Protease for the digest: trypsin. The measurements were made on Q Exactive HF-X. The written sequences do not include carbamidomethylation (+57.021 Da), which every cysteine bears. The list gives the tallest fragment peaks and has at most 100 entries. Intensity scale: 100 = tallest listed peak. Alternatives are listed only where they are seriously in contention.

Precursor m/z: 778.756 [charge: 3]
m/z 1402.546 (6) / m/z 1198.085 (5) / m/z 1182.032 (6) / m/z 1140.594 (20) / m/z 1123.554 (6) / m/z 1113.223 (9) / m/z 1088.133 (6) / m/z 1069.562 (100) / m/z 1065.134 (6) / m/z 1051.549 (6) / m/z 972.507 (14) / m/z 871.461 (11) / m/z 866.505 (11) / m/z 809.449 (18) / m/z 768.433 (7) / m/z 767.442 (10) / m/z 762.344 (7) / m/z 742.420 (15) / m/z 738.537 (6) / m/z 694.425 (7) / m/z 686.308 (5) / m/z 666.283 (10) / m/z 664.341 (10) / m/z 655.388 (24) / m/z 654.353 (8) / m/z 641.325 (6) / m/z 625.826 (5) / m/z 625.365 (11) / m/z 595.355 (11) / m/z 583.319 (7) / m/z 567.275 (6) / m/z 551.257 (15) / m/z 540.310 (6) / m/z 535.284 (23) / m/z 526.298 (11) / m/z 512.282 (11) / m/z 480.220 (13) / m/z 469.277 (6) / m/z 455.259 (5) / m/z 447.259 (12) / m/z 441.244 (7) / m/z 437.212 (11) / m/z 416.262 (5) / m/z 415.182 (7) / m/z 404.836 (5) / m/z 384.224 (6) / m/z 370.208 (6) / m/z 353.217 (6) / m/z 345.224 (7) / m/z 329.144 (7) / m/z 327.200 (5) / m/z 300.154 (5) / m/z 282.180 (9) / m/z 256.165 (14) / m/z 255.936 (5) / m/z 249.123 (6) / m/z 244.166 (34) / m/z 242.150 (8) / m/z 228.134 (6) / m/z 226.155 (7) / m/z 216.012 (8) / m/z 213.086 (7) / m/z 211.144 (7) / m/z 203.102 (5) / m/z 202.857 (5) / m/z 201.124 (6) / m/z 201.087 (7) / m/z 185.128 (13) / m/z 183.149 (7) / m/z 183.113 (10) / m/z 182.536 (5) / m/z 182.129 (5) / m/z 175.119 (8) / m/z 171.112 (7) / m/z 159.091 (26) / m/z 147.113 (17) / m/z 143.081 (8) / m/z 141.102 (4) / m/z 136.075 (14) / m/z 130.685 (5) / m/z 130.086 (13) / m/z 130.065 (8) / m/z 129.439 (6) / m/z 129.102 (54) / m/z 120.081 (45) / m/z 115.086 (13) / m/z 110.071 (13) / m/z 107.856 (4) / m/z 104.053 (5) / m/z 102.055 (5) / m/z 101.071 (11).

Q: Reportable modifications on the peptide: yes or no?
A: No modification to report.

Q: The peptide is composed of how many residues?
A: 26 residues long.

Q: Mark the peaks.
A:
175.12	y1
345.22	y3
416.26	y4
655.39	y7
742.42	y8
871.46	y9
972.51	y10
1069.56	y11
535.28	y11 2+
1140.59	y12
185.13	b2
256.17	b3
327.20	b4
455.26	b6
526.30	b7
625.37	b8
767.44	b10
866.51	b11
1051.55	y11-H2O
625.83	y13-H2O 2+
228.13	GAV internal
242.15	AVA internal
300.15	VAE internal
329.14	AEQ internal
415.18	PTES internal
101.07	imm. Q
102.06	imm. E

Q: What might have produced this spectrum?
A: IAAAAGAVAAVAEQAPTESPAAAAVR
Confidence: strong

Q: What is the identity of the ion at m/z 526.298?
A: m/z 526.298 = b7; the first 7 residues (IAAAAGA), charge 1+.

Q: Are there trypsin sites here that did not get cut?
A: No site was missed.

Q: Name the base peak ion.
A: m/z 1069.562 = y11; the last 11 residues (PTESPAAAAVR), charge 1+.

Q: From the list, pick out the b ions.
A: b2, b3, b4, b6, b7, b8, b10 and b11.